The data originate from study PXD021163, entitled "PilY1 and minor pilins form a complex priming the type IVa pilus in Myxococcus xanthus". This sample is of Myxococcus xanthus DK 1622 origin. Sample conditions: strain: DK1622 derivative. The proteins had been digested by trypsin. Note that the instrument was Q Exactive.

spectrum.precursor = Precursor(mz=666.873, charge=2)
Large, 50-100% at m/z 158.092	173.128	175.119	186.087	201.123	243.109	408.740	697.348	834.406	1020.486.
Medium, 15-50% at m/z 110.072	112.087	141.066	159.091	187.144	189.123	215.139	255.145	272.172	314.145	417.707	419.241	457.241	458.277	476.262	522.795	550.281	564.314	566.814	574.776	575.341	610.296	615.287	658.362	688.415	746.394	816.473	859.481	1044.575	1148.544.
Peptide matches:
- SIANALGEVFRR (prob. 0.90)
Chemical formula: C58H97N19O17
Theoretical neutral mass: 1331.7310 Da
Share of listed intensity explained: 29%
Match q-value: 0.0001
Species: Myxococcus xanthus
Order taken from the database: S1-I2, A3-A5, L6-R11
Interpreted peaks: a(2) at 173.13, y(1) at 175.12, b(2) at 201.12, y(1)-NH3 at 158.09, y(6)-NH3 at 746.39, prec-NH3++ at 658.36, y(10)++ at 566.81, y(7)-NH3 at 859.48, immonium R-NH3 at 112.09, b(5) at 457.24, y(9)-NH3 at 1044.58
Likely also present: NAGAWHFMFPR/2 at m/z 667.32, with b(2) at 186.09, b(3) at 243.11, y(2) at 272.17, b(4) at 314.15, y(3) at 419.24, y(4) at 550.28, y(5) at 697.35, y(6) at 834.41, y(7) at 1020.49, y(9) at 1148.54